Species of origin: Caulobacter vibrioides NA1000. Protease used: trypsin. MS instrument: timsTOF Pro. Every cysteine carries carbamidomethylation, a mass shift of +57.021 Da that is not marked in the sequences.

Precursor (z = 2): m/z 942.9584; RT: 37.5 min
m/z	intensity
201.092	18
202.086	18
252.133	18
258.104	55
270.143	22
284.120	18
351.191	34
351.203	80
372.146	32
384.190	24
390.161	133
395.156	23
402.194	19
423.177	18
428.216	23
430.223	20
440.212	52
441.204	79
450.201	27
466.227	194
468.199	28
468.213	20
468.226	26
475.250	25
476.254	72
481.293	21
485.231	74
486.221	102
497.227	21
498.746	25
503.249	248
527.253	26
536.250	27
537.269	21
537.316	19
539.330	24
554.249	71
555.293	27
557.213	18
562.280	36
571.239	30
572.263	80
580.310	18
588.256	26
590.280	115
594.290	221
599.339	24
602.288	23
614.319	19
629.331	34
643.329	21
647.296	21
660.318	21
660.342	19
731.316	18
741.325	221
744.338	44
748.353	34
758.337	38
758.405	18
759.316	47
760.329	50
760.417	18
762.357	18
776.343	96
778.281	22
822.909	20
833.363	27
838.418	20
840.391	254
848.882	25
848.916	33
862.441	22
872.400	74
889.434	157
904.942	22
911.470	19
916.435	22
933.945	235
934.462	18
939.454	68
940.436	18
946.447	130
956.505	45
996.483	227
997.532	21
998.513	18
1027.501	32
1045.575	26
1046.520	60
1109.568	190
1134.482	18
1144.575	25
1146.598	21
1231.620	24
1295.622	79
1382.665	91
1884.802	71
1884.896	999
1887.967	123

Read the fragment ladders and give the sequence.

With a charge of 2+, the precursor at m/z 942.9584 amounts to 1883.902 Da as a neutral molecule.

y ladder, starting at 19.018 for water plus a proton, read from the C-terminus:
y? 351.203: +332.185 = an open gap
y? 466.227: +115.024 = D
y? 537.269: +71.042 = A
y? 594.290: +57.021 = G
y? 741.325: +147.035 = M(+15.99)
y? 840.391: +99.066 = V
y? 939.454: +99.063 = V
y? 996.483: +57.029 = G
y? 1109.568: +113.085 = L/I
y? 1295.622: +186.054 = a gap that fits A + D, or E + G (order open)
y? 1382.665: +87.043 = S
Delta mass, final y ion to intact peptide (MH+): 502.24 = an open gap

For the b series, read from the N-terminus and start from a proton (1.007):
b? 390.161: +389.154 = an open gap
b? 503.249: +113.088 = L/I
b? 590.280: +87.031 = S
b? 647.296: +57.016 = G
b? 776.343: +129.047 = E
b? 889.434: +113.091 = L/I
b? 946.447: +57.013 = G
b? 1144.575: +198.128 = a gap consistent with V + V

What the steps support is <gap 389.154>LSGELGVVM[Oxidation]GAD<gap 332.185>; they leave the rest open. L = Leu or Ile.

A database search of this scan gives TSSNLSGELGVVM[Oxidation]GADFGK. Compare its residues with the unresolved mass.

389.154: TSSN, 389.155 by calculation
332.185: FGK, 332.185 by calculation
Peptide mass: 1883.893 Da (calculated).

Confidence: near certain, 99%
Peaks accounted for: 351.203: y3 | 372.146: b4-18 | 390.161: b4 | 466.227: y4 | 475.250: a5 | 485.231: b5-18 | 486.221: b5-17 | 498.746: y10^2+ | 503.249: b5 | 537.269: y5 | 555.293: y11^2+ | 562.280: a6 | 572.263: b6-18 | 590.280: b6 | 594.290: y6 | 647.296: b7 | 741.325: y7 | 748.353: a8 | 758.337: b8-18 | 759.316: b8-17 | 776.343: b8 | 840.391: y8 | 848.916: y17^2+ | 872.400: b9-17 | 889.434: b9 | 933.945: precursor-18^2+ | 939.454: y9 | 946.447: b10 | 996.483: y10 | 1027.501: b11-18 | 1045.575: y11-64 | 1109.568: y11 | 1144.575: b12 | 1295.622: y13 | 1382.665: y14 | 1884.896: precursor